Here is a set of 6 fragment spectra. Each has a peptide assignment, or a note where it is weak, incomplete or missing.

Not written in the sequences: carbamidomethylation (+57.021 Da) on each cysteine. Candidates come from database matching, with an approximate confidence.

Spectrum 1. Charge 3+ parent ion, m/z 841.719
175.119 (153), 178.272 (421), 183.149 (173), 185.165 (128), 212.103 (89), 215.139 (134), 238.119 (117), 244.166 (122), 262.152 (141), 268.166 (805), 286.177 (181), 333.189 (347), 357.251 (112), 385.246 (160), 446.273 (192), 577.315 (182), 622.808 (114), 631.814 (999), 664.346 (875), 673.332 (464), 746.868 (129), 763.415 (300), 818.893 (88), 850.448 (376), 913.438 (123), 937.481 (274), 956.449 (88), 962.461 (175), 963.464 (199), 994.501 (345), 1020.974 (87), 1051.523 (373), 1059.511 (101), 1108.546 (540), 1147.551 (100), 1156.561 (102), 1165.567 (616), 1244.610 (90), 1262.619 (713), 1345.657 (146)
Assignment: ATLVESSTSGFT[Phospho]PGGGGSSVSMIASR 85%; alternatively ATLVESSTS[Phospho]GFTPGGGGSSVSMIASR 5%
The peaks do not settle the modification site.
Mods: phosphorylation on T12
Ions assigned, assuming the first:
175.119 153 y1+
178.272 421 n/a
183.149 173 n/a
185.165 128 n/a
212.103 89 internal PGG
215.139 134 internal TL
238.119 117 n/a
244.166 122 n/a
262.152 141 y2+
268.166 805 b3-H2O+
286.177 181 b3+
333.189 347 y3+
357.251 112 a4+
385.246 160 b4+
446.273 192 y4+
577.315 182 y5+
622.808 114 y14-H2O++
631.814 999 y14++
664.346 875 y6+
673.332 464 y15-H3PO4++
746.868 129 y16-H3PO4++
763.415 300 y7+
818.893 88 y18-H3PO4++
850.448 376 y8+
913.438 123 n/a
937.481 274 y9+
956.449 88 y21-H3PO4++
962.461 175 n/a
963.464 199 n/a
994.501 345 y10+
1020.974 87 y22-H3PO4++
1051.523 373 y11+
1059.511 101 n/a
1108.546 540 y12+
1147.551 100 y13-H2O+
1156.561 102 n/a
1165.567 616 y13+
1244.610 90 y14-H2O+
1262.619 713 y14+
1345.657 146 y15-H3PO4+

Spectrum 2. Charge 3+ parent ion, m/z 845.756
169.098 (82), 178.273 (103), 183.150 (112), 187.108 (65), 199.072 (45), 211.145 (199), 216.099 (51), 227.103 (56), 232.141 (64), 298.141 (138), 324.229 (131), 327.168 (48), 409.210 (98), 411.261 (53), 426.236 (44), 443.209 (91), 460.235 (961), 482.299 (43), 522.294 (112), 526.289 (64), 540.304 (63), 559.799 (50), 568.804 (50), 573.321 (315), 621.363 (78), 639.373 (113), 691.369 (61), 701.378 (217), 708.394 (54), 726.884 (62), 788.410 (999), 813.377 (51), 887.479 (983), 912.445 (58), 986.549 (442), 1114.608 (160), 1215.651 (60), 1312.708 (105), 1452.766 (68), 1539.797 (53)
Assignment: VSEPLLSATSAS[Phospho]PTQVVSQLPMGR 98%
Mods: phosphorylation on S12
Ions assigned:
169.098 82 b2-H2O+
178.273 103 n/a
183.150 112 internal PL-CO
187.108 65 b2+
199.072 45 n/a
211.145 199 internal PL
216.099 51 internal SQ
227.103 56 internal EP
232.141 64 y2+
298.141 138 b3-H2O+
324.229 131 internal PLL
327.168 48 internal PTQ
409.210 98 n/a
411.261 53 internal PLLS
426.236 44 internal PTQV
443.209 91 y4-NH3+
460.235 961 y4+
482.299 43 internal PLLSA
522.294 112 n/a
526.289 64 b5+
540.304 63 n/a
559.799 50 n/a
568.804 50 n/a
573.321 315 y5+
621.363 78 b6-H2O+
639.373 113 b6+
691.369 61 y13-H3PO4++
701.378 217 y6+
708.394 54 b7-H2O+
726.884 62 y14-H3PO4++
788.410 999 y7+
813.377 51 n/a
887.479 983 y8+
912.445 58 n/a
986.549 442 y9+
1114.608 160 y10+
1215.651 60 y11+
1312.708 105 y12+
1452.766 68 y14-H3PO4+
1539.797 53 y15-H3PO4+

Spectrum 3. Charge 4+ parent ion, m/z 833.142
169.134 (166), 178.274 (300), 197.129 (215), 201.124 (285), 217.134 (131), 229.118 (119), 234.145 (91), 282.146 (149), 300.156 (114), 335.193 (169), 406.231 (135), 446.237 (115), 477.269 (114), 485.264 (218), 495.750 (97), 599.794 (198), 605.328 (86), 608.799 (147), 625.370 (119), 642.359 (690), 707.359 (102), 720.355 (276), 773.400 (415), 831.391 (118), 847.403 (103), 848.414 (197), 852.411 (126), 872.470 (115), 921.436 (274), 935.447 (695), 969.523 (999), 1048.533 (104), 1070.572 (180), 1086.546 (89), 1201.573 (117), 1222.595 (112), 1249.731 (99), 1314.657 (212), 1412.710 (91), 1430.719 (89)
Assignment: no peptide assigned

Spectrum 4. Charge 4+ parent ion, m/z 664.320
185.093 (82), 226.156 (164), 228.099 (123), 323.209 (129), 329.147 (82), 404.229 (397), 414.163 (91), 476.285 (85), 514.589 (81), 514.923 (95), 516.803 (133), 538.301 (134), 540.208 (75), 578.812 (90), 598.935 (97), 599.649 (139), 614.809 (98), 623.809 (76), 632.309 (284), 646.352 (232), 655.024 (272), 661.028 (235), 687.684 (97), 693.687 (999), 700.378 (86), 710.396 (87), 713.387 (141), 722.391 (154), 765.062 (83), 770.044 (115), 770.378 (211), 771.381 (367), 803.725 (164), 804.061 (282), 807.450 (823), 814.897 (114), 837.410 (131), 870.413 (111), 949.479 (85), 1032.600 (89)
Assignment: none found

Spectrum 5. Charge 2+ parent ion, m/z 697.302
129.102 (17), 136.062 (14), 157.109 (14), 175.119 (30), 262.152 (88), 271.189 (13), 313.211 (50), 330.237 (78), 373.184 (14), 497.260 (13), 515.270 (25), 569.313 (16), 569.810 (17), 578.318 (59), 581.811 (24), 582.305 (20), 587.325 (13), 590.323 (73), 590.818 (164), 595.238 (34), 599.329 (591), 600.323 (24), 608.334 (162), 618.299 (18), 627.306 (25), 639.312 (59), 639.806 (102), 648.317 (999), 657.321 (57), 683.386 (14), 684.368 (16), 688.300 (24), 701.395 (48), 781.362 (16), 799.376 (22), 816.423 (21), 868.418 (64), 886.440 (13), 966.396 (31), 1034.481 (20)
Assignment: RRS[Phospho]DS[Phospho]LKESR 90%; alternatively RRS[Phospho]DSLKES[Phospho]R 5%
The peaks do not settle the modification site.
Mods: phosphorylation on S3 and phosphorylation on S5
Ions assigned, assuming the first:
129.102 17 n/a
136.062 14 n/a
157.109 14 y1-H2O+
175.119 30 y1+
262.152 88 y2+
271.189 13 n/a
313.211 50 b2+
330.237 78 n/a
373.184 14 y3-H2O+
497.260 13 b4-H3PO4+
515.270 25 n/a
569.313 16 n/a
569.810 17 n/a
578.318 59 n/a
581.811 24 n/a
582.305 20 n/a
587.325 13 n/a
590.323 73 n/a
590.818 164 n/a
595.238 34 b4+
599.329 591 n/a
600.323 24 n/a
608.334 162 n/a
618.299 18 n/a
627.306 25 n/a
639.312 59 n/a
639.806 102 n/a
648.317 999 precursor-H3PO4++
657.321 57 n/a
683.386 14 n/a
684.368 16 n/a
688.300 24 precursor-H2O++
701.395 48 y6-H3PO4+
781.362 16 y6-H2O+
799.376 22 y6+
816.423 21 y7-H3PO4+
868.418 64 n/a
886.440 13 n/a
966.396 31 n/a
1034.481 20 b8-H3PO4+

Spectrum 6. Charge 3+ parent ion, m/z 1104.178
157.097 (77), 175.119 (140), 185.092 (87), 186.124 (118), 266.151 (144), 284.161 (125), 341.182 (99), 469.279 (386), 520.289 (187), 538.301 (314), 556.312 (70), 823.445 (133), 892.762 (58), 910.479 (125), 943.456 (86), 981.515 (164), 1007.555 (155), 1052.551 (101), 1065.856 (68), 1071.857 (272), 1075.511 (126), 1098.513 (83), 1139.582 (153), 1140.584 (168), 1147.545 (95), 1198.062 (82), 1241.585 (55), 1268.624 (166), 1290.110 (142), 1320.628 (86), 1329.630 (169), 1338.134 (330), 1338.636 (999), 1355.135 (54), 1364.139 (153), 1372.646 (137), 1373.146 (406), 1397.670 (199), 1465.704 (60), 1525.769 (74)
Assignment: SPVGKS[Phospho]PPSTGSTYGSSQKEESAASGGAAYTKR 25%; alternatively SPVGKSPPS[Phospho]TGSTYGSSQKEESAASGGAAYTKR 15%; alternatively SPVGKSPPSTGS[Phospho]TYGSSQKEESAASGGAAYTKR 15%; alternatively SPVGKSPPSTGSTYGS[Phospho]SQKEESAASGGAAYTKR 15%; alternatively anything else 30%
The peaks do not settle the modification site.
Ions assigned, assuming the first:
157.097 77 a2+
175.119 140 y1+
185.092 87 b2+
186.124 118 internal GK
266.151 144 b3-H2O+
284.161 125 b3+
341.182 99 b4+
469.279 386 b5+
520.289 187 n/a
538.301 314 b6-H3PO4+
556.312 70 n/a
823.445 133 y8+
892.762 58 n/a
910.479 125 y9+
943.456 86 n/a
981.515 164 y10+
1007.555 155 n/a
1052.551 101 y11+
1065.856 68 n/a
1071.857 272 n/a
1075.511 126 n/a
1098.513 83 precursor-NH3+++
1139.582 153 y12+
1140.584 168 y12+ 13C
1147.545 95 n/a
1198.062 82 n/a
1241.585 55 n/a
1268.624 166 y13+
1290.110 142 n/a
1320.628 86 n/a
1329.630 169 y27-NH3++
1338.134 330 y27++
1338.636 999 y27++ 13C
1355.135 54 n/a
1364.139 153 n/a
1372.646 137 n/a
1373.146 406 n/a
1397.670 199 y14+
1465.704 60 n/a
1525.769 74 y15+

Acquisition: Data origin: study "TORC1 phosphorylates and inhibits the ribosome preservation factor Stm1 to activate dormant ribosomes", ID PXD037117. Species listed for the study: Saccharomyces cerevisiae and Homo sapiens. Measurements were performed with Orbitrap Fusion Lumos as the instrument.